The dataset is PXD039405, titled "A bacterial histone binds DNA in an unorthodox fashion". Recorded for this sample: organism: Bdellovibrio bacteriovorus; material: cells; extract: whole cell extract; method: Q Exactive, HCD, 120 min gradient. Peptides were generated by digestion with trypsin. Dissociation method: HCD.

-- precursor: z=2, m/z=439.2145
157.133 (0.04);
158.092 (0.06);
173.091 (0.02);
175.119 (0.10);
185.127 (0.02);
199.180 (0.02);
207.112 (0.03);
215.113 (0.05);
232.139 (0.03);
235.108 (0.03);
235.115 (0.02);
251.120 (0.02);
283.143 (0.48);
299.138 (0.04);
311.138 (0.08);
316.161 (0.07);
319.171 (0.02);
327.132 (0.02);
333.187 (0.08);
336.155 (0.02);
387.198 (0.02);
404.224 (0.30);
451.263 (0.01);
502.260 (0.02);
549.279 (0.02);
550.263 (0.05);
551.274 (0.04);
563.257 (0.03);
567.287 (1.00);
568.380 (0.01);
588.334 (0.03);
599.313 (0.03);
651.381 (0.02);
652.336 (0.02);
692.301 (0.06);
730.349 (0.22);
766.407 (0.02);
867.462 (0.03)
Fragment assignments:
175.12 y1
232.14 y2
333.19 y3
404.22 y4
567.29 y5
730.35 y6
311.14 b2
158.09 y1-17
215.11 y2-17
316.16 y3-17
387.20 y4-17
549.28 y5-18
550.26 y5-17
283.14 a2
173.09 AT internal
207.11 YA-28 internal
235.11 YA internal
299.14 YY-28 internal
327.13 YY internal
336.16 YAT internal
Likeliest peptide: FYYATGR
Certainty: 0.99
Not ruled out: n/a
Elemental formula: C42H56N10O11 | Calculated mass: 876.4130 Da | Explained intensity: 85% | Bond coverage: 6 of 6 | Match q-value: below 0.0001 | Protein: Small ribosomal subunit protein uS9 (rpsI, A0A150WTD2) | Precursor neutral mass: 876.414 Da